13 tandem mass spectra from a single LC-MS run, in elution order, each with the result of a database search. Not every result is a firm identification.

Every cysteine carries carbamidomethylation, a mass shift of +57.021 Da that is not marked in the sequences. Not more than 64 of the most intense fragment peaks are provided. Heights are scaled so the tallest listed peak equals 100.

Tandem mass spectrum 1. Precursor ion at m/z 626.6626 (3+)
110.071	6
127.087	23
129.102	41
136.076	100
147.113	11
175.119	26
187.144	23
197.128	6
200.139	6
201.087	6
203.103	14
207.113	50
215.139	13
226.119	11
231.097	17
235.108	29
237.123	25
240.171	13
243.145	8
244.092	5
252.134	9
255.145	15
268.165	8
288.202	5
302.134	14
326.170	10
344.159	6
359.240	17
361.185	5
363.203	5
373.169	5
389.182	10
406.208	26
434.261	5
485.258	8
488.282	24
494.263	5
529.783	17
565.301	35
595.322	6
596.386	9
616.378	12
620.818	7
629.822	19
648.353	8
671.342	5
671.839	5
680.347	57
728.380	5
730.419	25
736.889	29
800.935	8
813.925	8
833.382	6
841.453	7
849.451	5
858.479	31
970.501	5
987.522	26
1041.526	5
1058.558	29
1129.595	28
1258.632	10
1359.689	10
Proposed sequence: [+43.0058]-YAKLTEAAEQNKEAIR 98%
Modifications: carbamylation on the N-terminus | Formula: C80H132N24O28 | Calculated mass: 1876.9643 Da | Precursor mass error: +0.9 ppm | Species: Homo sapiens
Fragment assignments: Imm-Y at 136.076, y12^2 at 680.347, y10^2 at 565.301, y7 at 858.479, y13^2 at 736.889, y9 at 1058.558, y10 at 1129.595, y1 at 175.119, y8 at 987.522, b3 at 406.208, y6 at 730.419, y4 at 488.282, internal-LT-CO at 187.144, y11^2 at 629.822, y3 at 359.240, internal-TE at 231.097, y9^2 at 529.783, internal-TEA at 302.134, internal-TE-CO at 203.103, internal-LT at 215.139, y5 at 616.378, b3-NH3 at 389.182, y11 at 1258.632, y12 at 1359.689, y8-H2O^2 at 485.258, internal-NK at 243.145, y14^2 at 800.935, y7-NH3 at 841.453, y11-H2O^2 at 620.818, internal-EA at 201.087, internal-LT-H2O at 197.128, internal-AK at 200.139, y2 at 288.202, y8-NH3 at 970.501, y9-NH3 at 1041.526, y13-NH3^2 at 728.380, y12-NH3^2 at 671.839, y8^2 at 494.263, internal-TEAA at 373.169, y12-H2O^2 at 671.342

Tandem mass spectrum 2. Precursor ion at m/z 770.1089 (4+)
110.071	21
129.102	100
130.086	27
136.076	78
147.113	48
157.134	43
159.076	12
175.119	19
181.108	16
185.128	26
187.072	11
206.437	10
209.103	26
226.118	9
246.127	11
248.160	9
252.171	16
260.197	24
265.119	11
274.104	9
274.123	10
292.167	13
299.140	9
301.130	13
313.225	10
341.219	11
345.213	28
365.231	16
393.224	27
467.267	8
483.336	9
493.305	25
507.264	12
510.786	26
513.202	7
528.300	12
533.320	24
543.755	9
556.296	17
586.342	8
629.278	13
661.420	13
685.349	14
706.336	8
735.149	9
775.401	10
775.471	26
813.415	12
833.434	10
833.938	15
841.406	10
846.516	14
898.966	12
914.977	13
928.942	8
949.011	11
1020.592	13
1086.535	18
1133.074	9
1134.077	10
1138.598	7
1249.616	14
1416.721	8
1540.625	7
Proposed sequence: AIAHYEQSADYYKGEESN[+0.9840]SSANKCLLK 75%; else AIAHYEQ[+0.9840]SADYYKGEESNSSANKCLLK 5%; else other 20%
Fragment assignments for the leading candidate: y1-H2O at 129.102, Imm-Y at 136.076, y1 at 147.113, a2 at 157.134, y1-NH3 at 130.086, b4 at 393.224, y6 at 775.471, y9^2 at 510.786, b2 at 185.128, y2 at 260.197, y4 at 533.320, Imm-H at 110.071, b5 at 556.296, a4 at 365.231, b6 at 685.349, y5 at 661.420, a5 at 528.300, y22^3 at 841.406, b10^2 at 543.755, internal-SAD at 274.104, y8^2 at 467.267, internal-ADYY at 513.202

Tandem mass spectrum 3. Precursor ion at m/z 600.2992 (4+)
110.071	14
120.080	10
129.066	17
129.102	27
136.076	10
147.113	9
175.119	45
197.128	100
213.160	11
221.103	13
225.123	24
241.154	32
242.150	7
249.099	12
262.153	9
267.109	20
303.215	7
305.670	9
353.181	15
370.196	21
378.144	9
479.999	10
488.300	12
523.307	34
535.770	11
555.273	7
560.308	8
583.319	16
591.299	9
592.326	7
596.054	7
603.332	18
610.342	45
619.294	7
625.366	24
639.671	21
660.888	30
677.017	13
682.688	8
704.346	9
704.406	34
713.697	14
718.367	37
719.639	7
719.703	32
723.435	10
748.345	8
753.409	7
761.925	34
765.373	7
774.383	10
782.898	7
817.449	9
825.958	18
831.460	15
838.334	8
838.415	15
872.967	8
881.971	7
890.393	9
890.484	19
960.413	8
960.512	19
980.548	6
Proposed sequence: [-17.0265]-QIQEHEQDSALREQLSGYKR 90%
Modifications: cyclisation to pyroglutamate on the N-terminus | Formula: C101H160N32O36 | Calculated mass: 2397.1673 Da | Precursor mass error: +0.2 ppm | Species: Homo sapiens
Fragment assignments: a2 at 197.128, y1 at 175.119, y5 at 610.342, y4 at 523.307, y10^2 at 625.366, b2 at 225.123, b3 at 353.181, Imm-H at 110.071, Imm-Y at 136.076, y4^2 at 262.153, y5^2 at 305.670, y9-NH3^2 at 560.308, y2 at 303.215, precursor-NH3^4 at 596.054, b5 at 619.294, y5-H2O at 592.326

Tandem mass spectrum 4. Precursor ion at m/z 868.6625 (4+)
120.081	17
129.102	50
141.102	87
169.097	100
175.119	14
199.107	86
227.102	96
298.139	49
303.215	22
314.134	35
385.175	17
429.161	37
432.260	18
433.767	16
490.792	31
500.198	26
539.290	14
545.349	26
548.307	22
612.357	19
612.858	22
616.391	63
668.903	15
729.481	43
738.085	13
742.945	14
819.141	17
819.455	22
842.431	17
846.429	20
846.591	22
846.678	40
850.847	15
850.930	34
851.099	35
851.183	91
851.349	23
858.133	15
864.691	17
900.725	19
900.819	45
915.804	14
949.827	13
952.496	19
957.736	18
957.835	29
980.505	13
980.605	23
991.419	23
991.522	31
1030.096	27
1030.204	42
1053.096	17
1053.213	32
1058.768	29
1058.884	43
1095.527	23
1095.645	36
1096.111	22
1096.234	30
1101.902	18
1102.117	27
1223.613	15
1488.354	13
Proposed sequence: APESDTGDEDQDQERDTVFLKDNHLAIERK 90%
Modifications: none | Formula: C144H227N43O57 | Calculated mass: 3470.6186 Da | Precursor mass error: +0.7 ppm | Species: Homo sapiens
Fragment assignments: b2 at 169.097, a2 at 141.102, y5 at 616.391, y1-H2O at 129.102, b3 at 298.139, y6 at 729.481, y8^2 at 490.792, b5 at 500.198, y4 at 545.349, y10^2 isotope at 612.858, y9^2 at 548.307, y2 at 303.215, y10^2 at 612.357, y3 at 432.260, Imm-F at 120.081, b4 at 385.175, y7^2 at 433.767, y11^2 at 668.903, y9-H2O^2 at 539.290, y18^3 at 738.085

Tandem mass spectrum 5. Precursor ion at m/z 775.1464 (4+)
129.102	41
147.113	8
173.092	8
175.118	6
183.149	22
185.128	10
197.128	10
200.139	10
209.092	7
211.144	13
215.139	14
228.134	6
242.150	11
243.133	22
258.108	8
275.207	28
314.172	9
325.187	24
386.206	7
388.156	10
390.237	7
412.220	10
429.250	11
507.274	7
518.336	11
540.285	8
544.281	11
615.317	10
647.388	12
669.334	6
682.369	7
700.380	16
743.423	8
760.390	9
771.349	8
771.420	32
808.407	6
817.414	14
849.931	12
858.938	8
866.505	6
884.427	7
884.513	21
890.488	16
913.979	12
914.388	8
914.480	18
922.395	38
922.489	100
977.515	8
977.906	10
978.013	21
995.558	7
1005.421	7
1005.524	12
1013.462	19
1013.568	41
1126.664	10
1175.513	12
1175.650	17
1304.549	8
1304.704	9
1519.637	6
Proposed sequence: AKTQDGVALEIQPLNSQEGIDNEEKDKK 90%
Modifications: none | Formula: C130H217N37O50 | Calculated mass: 3096.5575 Da | Precursor mass error: -0.3 ppm | Species: Homo sapiens
Fragment assignments: y1-H2O at 129.102, b8 at 771.420, y2 at 275.207, b7 at 700.380, y5 at 647.388, b5 at 544.281, y4 at 518.336, b4 at 429.250, y16^3 at 615.317, b2 at 200.139, b4-NH3 at 412.220, y1 at 147.113, y3 at 390.237, b8^2 at 386.206, b10^2 at 507.274, b7-H2O at 682.369

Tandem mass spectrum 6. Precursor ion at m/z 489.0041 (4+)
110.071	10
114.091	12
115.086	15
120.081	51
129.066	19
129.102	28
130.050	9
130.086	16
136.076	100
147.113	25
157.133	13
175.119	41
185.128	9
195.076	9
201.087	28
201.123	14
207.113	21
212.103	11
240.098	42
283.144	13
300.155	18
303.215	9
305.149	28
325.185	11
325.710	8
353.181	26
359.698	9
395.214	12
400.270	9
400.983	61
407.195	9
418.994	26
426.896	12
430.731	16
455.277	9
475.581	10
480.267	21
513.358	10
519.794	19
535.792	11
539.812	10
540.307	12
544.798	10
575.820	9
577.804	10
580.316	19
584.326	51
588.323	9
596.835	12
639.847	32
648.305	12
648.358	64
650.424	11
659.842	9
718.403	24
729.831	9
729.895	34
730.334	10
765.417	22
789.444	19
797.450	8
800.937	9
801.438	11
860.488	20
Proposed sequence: [-17.0265]-QQLAAYQEEAERLHKR 90%
Modifications: cyclisation to pyroglutamate on the N-terminus | Formula: C84H133N27O27 | Calculated mass: 1951.9864 Da | Precursor mass error: +0.4 ppm | Species: Homo sapiens
Fragment assignments: Imm-Y at 136.076, y9^2 at 584.326, b2 at 240.098, y1 at 175.119, b3 at 353.181, y8^2 at 519.794, a2 at 212.103, a3 at 325.185, Imm-H at 110.071, y2 at 303.215, y7^2 at 455.277, b4-NH3 at 407.195

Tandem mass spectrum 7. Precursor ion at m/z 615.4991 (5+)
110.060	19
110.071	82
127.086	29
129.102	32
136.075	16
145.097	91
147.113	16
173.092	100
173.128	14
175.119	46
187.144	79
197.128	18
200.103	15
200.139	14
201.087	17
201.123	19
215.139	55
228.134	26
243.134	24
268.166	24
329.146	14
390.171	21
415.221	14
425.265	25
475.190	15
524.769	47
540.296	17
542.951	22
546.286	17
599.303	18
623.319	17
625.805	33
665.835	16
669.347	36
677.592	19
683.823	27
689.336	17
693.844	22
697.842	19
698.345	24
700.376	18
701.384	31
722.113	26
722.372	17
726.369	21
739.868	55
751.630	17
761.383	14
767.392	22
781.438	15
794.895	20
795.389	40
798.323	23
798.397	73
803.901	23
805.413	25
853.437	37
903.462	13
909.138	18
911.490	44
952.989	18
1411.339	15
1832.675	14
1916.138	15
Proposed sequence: ATLEM[+15.9949]VNHEKAQVQLDSDHLEEDIHR 90%
Modifications: oxidation on M5 | Formula: C128H205N39O47S | Calculated mass: 3072.4571 Da | Precursor mass error: +0.7 ppm | Species: Homo sapiens
Fragment assignments: b2 at 173.092, a2 at 145.097, Imm-H at 110.071, b14^2 at 798.397, y8^2 at 524.769, y1 at 175.119, y5 at 669.347, y10^2 at 625.805, y3 at 425.265, b3-H2O at 268.166, internal-LEM[+15.9949] at 390.171, y4 at 540.296, b4 at 415.221, b16-H2O^2 at 903.462

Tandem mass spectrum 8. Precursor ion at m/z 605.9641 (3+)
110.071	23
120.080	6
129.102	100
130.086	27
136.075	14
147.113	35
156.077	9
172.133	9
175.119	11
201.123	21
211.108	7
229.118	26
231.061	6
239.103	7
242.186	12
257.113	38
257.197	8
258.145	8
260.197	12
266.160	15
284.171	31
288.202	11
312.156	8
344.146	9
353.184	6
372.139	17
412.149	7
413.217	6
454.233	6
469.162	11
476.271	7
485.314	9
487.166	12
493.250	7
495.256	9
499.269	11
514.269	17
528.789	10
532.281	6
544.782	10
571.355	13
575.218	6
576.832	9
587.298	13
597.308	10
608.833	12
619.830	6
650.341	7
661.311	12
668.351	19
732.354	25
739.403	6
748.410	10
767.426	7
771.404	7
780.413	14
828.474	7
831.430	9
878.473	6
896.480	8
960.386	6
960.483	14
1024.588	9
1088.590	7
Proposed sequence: ELDELKKEVAM[+15.9949]DDHK 60%; else other 40%
Fragment assignments: y1-H2O at 129.102, y1 at 147.113, y2 at 284.171, y1-NH3 at 130.086, Imm-H at 110.071, y2-H2O at 266.160

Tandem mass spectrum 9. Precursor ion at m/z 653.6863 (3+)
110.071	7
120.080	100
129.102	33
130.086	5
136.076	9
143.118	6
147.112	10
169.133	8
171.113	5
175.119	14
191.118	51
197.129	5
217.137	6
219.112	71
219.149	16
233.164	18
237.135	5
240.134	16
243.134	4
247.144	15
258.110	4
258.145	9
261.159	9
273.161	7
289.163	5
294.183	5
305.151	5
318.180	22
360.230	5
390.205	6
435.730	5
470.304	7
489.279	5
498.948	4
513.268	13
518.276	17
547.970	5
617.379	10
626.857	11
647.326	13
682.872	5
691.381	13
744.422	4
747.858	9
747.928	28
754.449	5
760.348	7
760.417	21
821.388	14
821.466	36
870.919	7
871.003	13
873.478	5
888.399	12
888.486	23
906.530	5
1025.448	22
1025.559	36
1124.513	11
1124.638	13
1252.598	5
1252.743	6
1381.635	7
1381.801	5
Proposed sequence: FAVFIEKVHQLETQNR 90%
Modifications: none | Formula: C89H139N25O25 | Calculated mass: 1958.0374 Da | Precursor mass error: -0.2 ppm | Species: Homo sapiens
Fragment assignments: Imm-F at 120.080, b2 at 219.112, a2 at 191.118, b3 at 318.180, y4 at 518.276, y1 at 175.119, y8^2 at 513.268, Imm-H at 110.071, internal-FIE at 390.205, y7-H2O^2 at 435.730, y2 at 289.163, internal-VFI at 360.230

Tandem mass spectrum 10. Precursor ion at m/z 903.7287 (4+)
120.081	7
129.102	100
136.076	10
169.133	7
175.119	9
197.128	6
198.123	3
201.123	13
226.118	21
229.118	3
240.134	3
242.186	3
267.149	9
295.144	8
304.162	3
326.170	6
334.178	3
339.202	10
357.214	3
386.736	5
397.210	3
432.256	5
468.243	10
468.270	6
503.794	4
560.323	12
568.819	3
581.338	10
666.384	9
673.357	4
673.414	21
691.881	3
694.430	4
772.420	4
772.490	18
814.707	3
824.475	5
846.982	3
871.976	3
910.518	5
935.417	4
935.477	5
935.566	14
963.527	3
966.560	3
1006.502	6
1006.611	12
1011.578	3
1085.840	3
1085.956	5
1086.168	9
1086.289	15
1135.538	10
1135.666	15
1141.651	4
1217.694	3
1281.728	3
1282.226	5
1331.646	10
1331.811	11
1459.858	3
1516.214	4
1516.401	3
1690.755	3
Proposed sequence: DIKPQLELIEDEEKLKETEPVEAYVIQKER 90%
Modifications: none | Formula: C160H263N39O55 | Calculated mass: 3610.8982 Da | Precursor mass error: -3.5 ppm | Species: Homo sapiens
Fragment assignments: a2 at 201.123, y4 at 560.323, Imm-Y at 136.076, b10-H2O^2 at 581.338, b3-H2O at 339.202, y1 at 175.119, y7^2 at 468.270, y3 at 432.256, y6^2 at 386.736, y13-H2O^2 at 772.420, y8^2 at 503.794, b2 at 229.118, y2 at 304.162, b3 at 357.214

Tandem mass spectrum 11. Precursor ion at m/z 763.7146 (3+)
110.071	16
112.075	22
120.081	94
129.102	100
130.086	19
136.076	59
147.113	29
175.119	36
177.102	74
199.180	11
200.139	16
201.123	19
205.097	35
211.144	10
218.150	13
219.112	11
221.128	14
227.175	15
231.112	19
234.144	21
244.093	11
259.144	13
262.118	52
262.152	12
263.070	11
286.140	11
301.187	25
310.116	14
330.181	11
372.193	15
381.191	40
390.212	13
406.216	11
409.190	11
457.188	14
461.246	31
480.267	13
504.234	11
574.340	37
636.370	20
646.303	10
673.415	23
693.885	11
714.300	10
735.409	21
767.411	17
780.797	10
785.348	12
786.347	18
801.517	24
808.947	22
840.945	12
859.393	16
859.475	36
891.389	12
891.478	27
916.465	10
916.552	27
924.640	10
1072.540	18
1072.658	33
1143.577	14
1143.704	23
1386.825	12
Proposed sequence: GFGFVTFM[+15.9949]DQAGVDKVLAQSR 90%
Modifications: oxidation on M8 | Formula: C102H157N27O31S | Calculated mass: 2288.1260 Da | Precursor mass error: -1.7 ppm | Species: Homo sapiens
Fragment assignments: Imm-F at 120.081, a2 at 177.102, b3 at 262.118, a4 at 381.191, y5 at 574.340, y1 at 175.119, b2 at 205.097, y4 at 461.246, y3-H2O at 372.193, y3 at 390.212, y2 at 262.152, b4 at 409.190

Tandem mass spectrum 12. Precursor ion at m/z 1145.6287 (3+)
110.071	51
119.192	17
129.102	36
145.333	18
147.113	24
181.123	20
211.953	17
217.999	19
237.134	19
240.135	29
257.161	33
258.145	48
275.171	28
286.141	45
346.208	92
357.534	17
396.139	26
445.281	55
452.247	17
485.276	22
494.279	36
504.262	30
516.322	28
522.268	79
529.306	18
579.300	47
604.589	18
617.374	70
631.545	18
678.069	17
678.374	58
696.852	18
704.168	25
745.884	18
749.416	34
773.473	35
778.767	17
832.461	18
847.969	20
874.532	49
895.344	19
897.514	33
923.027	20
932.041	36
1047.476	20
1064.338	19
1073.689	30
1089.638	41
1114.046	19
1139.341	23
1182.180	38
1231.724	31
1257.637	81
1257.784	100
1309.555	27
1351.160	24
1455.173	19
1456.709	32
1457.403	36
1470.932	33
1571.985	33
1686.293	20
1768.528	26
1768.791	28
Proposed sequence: EGVVHGVATVAEKTKEQVTNVGGAVVTGVTAVAQK selected as M+1 90%
Modifications: none | Formula: C148H253N43O50 | Calculated mass: 3432.8576 Da | Species: Homo sapiens
Fragment assignments: y3 at 346.208, b5 at 522.268, y6 at 617.374, y4 at 445.281, Imm-H at 110.071, a3 at 258.145, b6 at 579.300, b3 at 286.141, y1-H2O at 129.102, y2-H2O at 257.161, b5-H2O at 504.262, y5 at 516.322, y2 at 275.171, y1 at 147.113, internal-KEQV at 485.276

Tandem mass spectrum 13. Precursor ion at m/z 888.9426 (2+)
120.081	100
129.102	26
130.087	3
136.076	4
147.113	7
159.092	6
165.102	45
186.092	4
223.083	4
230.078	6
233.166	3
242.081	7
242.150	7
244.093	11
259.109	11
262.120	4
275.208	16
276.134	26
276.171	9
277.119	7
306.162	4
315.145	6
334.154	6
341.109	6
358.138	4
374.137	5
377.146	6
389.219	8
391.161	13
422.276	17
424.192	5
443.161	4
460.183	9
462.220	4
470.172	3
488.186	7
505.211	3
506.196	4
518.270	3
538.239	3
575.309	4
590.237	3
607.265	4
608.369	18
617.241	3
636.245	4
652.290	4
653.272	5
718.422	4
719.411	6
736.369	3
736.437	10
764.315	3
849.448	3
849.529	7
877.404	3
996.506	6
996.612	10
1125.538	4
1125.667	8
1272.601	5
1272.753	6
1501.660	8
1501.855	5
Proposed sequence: FQDNFEFIQWFKK 99%
Modifications: none | Formula: C88H117N19O21 | Calculated mass: 1775.8671 Da | Precursor mass error: +2.0 ppm | Species: Homo sapiens
Fragment assignments: Imm-F at 120.081, y1-H2O at 129.102, b2 at 276.134, y3 at 422.276, y2 at 275.208, b3 at 391.161, b2-NH3 at 259.109, internal-FIQ at 389.219, y1 at 147.113, Imm-W at 159.092, internal-DNF at 377.146, b3-NH3 at 374.137, internal-QDN at 358.138, y1-NH3 at 130.087

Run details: The sample analysed here came from Homo sapiens. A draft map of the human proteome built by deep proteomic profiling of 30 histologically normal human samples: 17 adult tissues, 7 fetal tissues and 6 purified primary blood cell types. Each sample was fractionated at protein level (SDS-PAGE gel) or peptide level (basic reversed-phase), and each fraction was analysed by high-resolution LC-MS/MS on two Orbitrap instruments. Conditions of this sample: clinical group: histologically normal; time: adult; material: frontal cortex; extract: basic reversed-phase peptide fractionation; method: basic reversed-phase fractionation, LTQ Orbitrap Elite; fraction: 24. Protease for the digest: trypsin. Fragmented using HCD.